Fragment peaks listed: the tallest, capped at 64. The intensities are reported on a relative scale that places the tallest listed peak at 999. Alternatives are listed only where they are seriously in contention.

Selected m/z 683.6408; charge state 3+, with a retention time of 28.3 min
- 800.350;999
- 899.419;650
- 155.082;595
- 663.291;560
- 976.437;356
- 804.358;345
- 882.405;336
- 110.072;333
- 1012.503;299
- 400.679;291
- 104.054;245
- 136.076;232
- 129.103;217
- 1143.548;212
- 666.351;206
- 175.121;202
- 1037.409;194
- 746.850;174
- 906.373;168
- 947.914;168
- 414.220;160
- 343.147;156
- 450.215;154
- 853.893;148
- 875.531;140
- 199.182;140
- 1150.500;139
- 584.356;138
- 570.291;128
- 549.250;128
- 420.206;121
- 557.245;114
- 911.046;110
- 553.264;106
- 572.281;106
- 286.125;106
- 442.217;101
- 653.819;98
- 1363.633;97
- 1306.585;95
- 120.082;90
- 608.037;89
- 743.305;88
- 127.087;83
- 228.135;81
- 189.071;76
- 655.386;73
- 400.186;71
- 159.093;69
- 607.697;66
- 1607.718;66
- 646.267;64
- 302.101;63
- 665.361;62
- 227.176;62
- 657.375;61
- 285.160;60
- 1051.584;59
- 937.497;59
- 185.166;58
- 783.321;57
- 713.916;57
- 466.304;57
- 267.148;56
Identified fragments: 104.05 imm(M), 110.07 imm(H), 127.09 a2, 136.08 imm(Y), 155.08 b2, 175.12 y1, 189.07 internal-GM, 286.13 b3, 302.10 internal-DEG, 343.15 b4, 400.68 y6 2+, 414.22 a5, 420.21 y3, 442.22 b5, 450.22 y7 2+, 549.25 y4, 557.25 b6, 572.28 y9 2+, 646.27 y5-NH3, 653.82 y10 2+, 663.29 y5, 743.31 b8, 746.85 y12 2+, 783.32 y6-NH3, 800.35 y6, 804.36 y13 2+, 853.89 y14 2+, 882.41 y15 2+, 899.42 y7, 906.37 b9, 947.91 y16 2+, 976.44 y17 2+, 1012.50 y8, 1037.41 b10, 1143.55 y9, 1150.50 b11, 1363.63 y11, 1607.72 y13
Top candidate: PGMGVDEGYMIVHNEMNR [99%]
PTMs: none | Formula: C85H133N25O28S3 | Calculated mass: 2047.8914 Da | Cleavages seen: 16 of 17 | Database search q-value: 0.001 | Protein's organism: Acididesulfobacillus acetoxydans | Residues the ladder does not order: M16-N17

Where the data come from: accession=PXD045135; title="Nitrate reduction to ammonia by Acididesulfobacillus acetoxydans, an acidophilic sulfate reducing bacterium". The material is from Acididesulfobacillus acetoxydans. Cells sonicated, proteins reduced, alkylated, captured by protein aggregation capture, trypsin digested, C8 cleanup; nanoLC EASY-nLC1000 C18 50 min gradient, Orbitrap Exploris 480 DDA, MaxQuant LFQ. Recorded for this sample: strain: DSM 29876; material: cells; medium: anoxic basal medium with glycerol and yeast extract; time: mid-exponential phase; treatment: nitrate as electron acceptor (20 mM nitrate). Proteins were subjected to digestion with trypsin. The spectra come from Orbitrap Exploris 480, and fragmentation was by HCD.